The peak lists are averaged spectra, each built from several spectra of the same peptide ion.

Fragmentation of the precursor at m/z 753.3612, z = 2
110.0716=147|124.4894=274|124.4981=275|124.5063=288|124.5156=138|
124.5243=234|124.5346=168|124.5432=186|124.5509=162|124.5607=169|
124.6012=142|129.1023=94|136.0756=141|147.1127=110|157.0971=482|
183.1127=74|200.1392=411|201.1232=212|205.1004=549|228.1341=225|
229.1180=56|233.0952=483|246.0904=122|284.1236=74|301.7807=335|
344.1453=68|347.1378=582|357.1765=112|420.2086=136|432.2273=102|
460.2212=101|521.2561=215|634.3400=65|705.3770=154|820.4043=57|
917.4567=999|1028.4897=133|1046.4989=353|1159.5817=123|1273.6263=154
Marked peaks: y1 +K = 147.1127, y4 +TGD = 420.2086, y5 +T = 521.2561, y6 +L = 634.3400, y7 +A = 705.3770, y8 +D = 820.4043, y9 +P = 917.4567, y10 +E = 1046.4989, y11 +I = 1159.5817, y12 +N = 1273.6263, b2 +TM = 233.0952, b3 +N = 347.1378, b4 +I = 460.2212, y1-H2O = 129.1023, y10-H2O = 1028.4897, a2 = 205.1004, a4 = 432.2273, int NI-CO = 200.1392, int NI = 228.1341, int MN = 246.0904, int PDA = 284.1236, int NIE = 357.1765
Interpretation: TMNIEPDALTTGDK
Confidence: 99%
Modified residues: none | Share of listed intensity explained: 60% | From protein: Peptidoglycan D,D-transpeptidase FtsI (ftsI, P0AD68) | Protein's organism: Escherichia coli | Order not shown by the fragments: T1-M2, T11-D13

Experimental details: The sample analysed here came from Escherichia coli. Fragment ions were generated by HCD.